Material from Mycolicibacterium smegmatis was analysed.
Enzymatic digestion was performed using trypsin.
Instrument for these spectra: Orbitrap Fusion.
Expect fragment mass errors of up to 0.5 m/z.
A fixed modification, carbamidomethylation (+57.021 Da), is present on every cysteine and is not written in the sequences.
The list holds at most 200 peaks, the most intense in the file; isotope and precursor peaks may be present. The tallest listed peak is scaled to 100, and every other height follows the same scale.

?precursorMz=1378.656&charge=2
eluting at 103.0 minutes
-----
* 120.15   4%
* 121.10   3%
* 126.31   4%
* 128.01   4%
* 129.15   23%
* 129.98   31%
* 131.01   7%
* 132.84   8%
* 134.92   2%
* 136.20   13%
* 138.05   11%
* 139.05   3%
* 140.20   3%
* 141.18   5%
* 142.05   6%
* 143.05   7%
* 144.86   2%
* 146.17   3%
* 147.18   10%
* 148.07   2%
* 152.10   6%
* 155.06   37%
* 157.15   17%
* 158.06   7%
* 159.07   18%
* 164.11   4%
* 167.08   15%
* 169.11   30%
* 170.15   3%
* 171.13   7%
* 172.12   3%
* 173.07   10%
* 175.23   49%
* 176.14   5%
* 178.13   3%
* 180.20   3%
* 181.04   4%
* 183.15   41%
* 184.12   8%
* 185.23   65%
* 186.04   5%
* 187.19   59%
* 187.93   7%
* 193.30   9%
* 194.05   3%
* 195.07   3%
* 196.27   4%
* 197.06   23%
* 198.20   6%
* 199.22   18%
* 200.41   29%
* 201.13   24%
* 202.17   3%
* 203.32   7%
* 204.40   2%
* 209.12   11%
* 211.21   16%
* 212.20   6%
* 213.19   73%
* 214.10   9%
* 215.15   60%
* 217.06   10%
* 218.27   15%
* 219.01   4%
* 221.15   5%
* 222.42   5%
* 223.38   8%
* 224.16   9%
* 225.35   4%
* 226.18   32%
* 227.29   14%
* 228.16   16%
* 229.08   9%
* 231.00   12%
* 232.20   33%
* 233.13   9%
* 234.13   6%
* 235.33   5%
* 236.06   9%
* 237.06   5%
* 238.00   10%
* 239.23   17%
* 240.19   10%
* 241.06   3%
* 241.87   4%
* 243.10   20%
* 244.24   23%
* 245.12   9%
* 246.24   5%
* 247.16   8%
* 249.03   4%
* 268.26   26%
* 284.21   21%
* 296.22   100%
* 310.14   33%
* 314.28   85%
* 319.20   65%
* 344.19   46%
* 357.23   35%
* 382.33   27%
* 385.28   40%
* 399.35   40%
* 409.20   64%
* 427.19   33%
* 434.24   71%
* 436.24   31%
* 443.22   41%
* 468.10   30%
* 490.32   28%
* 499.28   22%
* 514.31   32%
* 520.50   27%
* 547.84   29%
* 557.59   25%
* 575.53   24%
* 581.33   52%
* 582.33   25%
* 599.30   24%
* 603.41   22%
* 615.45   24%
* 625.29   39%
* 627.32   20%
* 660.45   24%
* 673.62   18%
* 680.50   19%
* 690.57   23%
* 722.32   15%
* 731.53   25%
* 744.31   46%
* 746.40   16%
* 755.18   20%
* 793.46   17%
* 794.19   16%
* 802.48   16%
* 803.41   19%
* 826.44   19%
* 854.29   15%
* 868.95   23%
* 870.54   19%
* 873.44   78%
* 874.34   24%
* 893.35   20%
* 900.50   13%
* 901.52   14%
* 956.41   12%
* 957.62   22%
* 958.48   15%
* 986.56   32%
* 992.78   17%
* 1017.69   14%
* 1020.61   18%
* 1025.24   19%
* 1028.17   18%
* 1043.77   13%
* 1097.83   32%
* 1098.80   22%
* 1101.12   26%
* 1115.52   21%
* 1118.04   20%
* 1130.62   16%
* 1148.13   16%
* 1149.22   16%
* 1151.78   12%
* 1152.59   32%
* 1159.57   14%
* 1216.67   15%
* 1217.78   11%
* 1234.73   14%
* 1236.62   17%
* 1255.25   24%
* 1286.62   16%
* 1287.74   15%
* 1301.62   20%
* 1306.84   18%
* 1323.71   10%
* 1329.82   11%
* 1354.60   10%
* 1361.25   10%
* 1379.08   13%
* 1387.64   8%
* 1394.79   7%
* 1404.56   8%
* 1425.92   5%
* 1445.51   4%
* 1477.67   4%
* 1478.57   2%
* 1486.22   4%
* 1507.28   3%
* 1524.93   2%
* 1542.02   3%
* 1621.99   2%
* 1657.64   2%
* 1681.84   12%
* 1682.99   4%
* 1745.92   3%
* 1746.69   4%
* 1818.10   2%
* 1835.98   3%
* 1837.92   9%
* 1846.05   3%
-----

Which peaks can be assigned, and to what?
y1 +R 175.23; y2 +G 232.20; y3 +S 319.20; y4 +D 434.24; y5 +F 581.33; y6 +Y 744.31; y7 +E 873.44; y8 +I 986.56; y9 +E 1115.52; y10 +W 1301.62; y19^2+ 1101.12; b2 +IV 213.19; b3 +T 314.28; b4 +I 427.19; y1-H2O 157.15; y2-NH3 215.15; b3-H2O 296.22; b11-H2O 1152.59; b13-H2O 1323.71; a2 185.23; a4 399.35; F immonium 120.15; Y immonium 136.20; W immonium 159.07; y5 isotope 582.33; y7 isotope 874.34

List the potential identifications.
IVTIEPSLSTEGNNWEIEYFDSGR [0.99]

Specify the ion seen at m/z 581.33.
m/z 581.33 is due to y5, that is, the last 5 residues (FDSGR), charge 1+.

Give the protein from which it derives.
NUDIX hydrolase (MSMEI_1017, I7FIX8), residues 238 to 261.

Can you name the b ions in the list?
b2, b3 and b4.